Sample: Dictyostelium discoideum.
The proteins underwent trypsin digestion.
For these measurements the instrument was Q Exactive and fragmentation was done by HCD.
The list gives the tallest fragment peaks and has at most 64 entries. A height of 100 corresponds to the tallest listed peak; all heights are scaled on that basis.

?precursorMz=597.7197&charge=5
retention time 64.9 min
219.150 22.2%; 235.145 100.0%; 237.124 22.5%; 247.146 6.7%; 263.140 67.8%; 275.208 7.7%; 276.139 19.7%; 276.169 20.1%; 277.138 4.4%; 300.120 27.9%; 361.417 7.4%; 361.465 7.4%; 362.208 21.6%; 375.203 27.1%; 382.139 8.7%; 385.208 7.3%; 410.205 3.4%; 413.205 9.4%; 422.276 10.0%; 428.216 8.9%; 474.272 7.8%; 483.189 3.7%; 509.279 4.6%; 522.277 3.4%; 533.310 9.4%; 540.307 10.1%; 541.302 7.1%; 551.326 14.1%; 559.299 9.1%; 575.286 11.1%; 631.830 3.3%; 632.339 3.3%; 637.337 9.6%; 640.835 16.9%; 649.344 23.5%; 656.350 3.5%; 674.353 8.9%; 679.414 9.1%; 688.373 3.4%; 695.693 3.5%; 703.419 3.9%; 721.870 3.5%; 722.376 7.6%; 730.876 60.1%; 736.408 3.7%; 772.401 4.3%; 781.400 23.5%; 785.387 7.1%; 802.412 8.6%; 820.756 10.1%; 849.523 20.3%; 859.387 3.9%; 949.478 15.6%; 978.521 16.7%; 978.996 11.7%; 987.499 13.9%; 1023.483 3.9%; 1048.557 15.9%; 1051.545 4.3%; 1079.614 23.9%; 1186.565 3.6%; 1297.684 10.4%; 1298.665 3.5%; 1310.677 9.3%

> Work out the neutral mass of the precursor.
2983.562 Da, calculated as (m/z − 1.00728) × 5.

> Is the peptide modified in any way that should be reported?
Yes, this peptide has dioxidation on W15.

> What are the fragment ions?
y2 +KK at 275.208, y3 +F at 422.276, y4 +E at 551.326, y5 +K at 679.414, y7 +GL at 849.523, y9 +TE at 1079.614, y9++ at 540.307, y10 +W[+31.9898] at 1297.684, y10++ at 649.344, y11++ +Y at 730.876, y12++ +T at 781.400, y16++ at 987.499, y17++ +K at 1051.545, b2 +VY at 263.140, b3 +V at 362.208, b4 +F at 509.279, b5 +Q at 637.337, b6 +V at 736.408, b11 at 1310.677, y4-H2O at 533.310, y10-NH3++ at 640.835, y11-H2O++ at 721.870, y12-H2O++ at 772.401, y16-NH3++ at 978.996, a2 at 235.145, internal-VF-CO at 219.150, internal-VF at 247.146, internal-FK at 276.169, internal-PSD at 300.120, internal-VFQ at 375.203, internal-YW[+31.9898] at 382.139, internal-PSDL at 413.205, internal-KPSD at 428.216, internal-VFQV at 474.272, internal-TYW[+31.9898] at 483.189

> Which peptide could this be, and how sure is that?
VYVFQVFKPSDLTYW[+31.9898]TEGLKEFKK
ID confidence: 90%

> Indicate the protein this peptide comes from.
PH domain-containing protein DDB_G0275795 (DDB_G0275795, Q1ZXL0), residues 193 to 216.